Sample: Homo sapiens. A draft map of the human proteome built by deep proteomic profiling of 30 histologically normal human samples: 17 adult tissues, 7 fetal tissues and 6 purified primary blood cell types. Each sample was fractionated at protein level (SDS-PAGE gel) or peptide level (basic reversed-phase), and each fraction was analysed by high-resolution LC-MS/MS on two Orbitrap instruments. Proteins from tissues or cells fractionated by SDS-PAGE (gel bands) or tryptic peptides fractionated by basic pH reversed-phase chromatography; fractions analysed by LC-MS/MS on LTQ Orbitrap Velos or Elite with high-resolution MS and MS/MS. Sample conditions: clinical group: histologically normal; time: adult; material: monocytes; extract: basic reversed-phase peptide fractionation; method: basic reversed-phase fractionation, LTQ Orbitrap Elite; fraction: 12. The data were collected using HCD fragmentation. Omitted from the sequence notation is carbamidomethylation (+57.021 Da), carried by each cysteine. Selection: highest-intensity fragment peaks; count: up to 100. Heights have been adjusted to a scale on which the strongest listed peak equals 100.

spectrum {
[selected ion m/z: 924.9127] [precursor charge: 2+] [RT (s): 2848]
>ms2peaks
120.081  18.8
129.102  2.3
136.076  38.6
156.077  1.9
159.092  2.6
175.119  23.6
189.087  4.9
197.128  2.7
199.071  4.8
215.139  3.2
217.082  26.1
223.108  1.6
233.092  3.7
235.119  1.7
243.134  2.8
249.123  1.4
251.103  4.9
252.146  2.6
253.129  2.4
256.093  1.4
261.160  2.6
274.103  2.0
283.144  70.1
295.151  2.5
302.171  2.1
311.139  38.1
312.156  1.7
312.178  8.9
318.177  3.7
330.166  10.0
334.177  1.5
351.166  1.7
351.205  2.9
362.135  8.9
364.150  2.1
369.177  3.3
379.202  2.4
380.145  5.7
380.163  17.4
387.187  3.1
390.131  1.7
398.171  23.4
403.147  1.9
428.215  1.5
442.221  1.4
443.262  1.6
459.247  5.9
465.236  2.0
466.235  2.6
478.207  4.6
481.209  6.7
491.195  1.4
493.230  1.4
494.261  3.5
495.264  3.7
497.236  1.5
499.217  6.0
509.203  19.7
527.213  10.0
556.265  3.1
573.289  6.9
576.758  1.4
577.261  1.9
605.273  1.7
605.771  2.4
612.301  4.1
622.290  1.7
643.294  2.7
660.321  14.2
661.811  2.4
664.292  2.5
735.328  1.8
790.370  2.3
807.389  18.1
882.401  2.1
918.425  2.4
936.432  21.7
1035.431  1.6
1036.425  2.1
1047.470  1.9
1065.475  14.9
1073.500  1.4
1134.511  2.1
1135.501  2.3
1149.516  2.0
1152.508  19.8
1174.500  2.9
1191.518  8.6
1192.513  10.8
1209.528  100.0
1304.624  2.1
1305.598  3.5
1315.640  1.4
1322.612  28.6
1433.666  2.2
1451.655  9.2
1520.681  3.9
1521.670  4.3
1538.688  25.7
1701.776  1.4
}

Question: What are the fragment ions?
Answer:
F immonium: 120.08
Y immonium: 136.08
y1: 175.12
int SE-CO: 189.09
int SE-H2O: 199.07
int EI-CO: 215.14
int SE: 217.08
int YS-CO: 223.11
int YS-H2O: 233.09
int EI: 243.13
int YS: 251.10
int GSE-H2O: 256.09
int GSE: 274.10
a2: 283.14
y2-NH3: 295.15
b2: 311.14
int SEI-H2O: 312.16
y2: 312.18
int SEI: 330.17
int YSE-H2O: 362.14
int EFS: 364.15
int YSE: 380.15
b3-H2O: 380.16
int SEIG: 387.19
b3: 398.17
int GSEE: 403.15
y3-NH3: 442.22
y3: 459.25
int YSEI: 493.23
a4: 499.22
b4-H2O: 509.20
b4: 527.21
y4-NH3: 556.27
y4: 573.29
y9^2+: 576.76
y9^2+ isotope: 577.26
y10^2+: 605.27
y10^2+ isotope: 605.77
b5-H2O: 622.29
y5-NH3: 643.29
y5: 660.32
y11^2+: 661.81
y6-NH3: 790.37
y6: 807.39
y7-H2O: 918.43
y7: 936.43
y8-H2O: 1047.47
y8: 1065.48
y9: 1152.51
y10-H2O: 1191.52
y10-H2O isotope: 1192.51
y10: 1209.53
y11-NH3: 1305.60
y11: 1322.61
y12: 1451.66
y13-H2O: 1520.68
y13-NH3: 1521.67
y13: 1538.69

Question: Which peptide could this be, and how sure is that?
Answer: {"FYSEIGSEEFSNFHR": 0.99}